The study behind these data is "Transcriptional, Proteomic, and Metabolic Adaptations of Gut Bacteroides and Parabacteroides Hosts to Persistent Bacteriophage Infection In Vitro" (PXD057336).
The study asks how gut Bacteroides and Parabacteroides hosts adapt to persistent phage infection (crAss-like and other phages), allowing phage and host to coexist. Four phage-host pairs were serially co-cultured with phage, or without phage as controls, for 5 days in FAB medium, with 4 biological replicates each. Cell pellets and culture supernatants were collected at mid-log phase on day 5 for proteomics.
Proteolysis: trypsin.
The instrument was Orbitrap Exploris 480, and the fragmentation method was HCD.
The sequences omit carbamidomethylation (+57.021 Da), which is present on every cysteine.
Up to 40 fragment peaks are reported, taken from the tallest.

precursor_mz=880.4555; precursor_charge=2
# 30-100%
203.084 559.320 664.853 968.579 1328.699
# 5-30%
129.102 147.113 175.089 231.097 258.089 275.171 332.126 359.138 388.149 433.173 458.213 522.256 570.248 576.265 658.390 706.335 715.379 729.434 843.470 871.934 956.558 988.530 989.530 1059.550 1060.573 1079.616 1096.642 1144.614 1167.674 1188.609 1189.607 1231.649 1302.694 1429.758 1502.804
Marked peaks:
m/z 147.113: y1
m/z 275.171: y3
m/z 968.579: y10
m/z 1096.642: y11
m/z 1167.674: y12
m/z 129.102: y1-H2O
m/z 1079.616: y11-NH3
Assignment: TACM(+15.99)LAQPGDVILVAGK (90%)
Modifications: oxidation on M4
Theoretical neutral mass: 1758.9008 Da
Precursor mass error: -2.5 ppm
Share of listed intensity explained: 19%
Cleavages seen: 5 of 16
Source protein: UDP-N-acetylmuramoyl-L-alanyl-D-glutamate--2,6-diaminopimelate ligase (murE, A0A6N2X3C4)
Stretches of unproven order: T1-L5, P8-V14, A15-G16
Likely also present: MAETPSGMLNAVGLQNK [z=2] - b2 203.084, b3 332.126, b4 433.173, y5 559.320, y6 658.390, y8 843.470, y9 956.558, y11 1144.614, y12 1231.649, y13 1328.699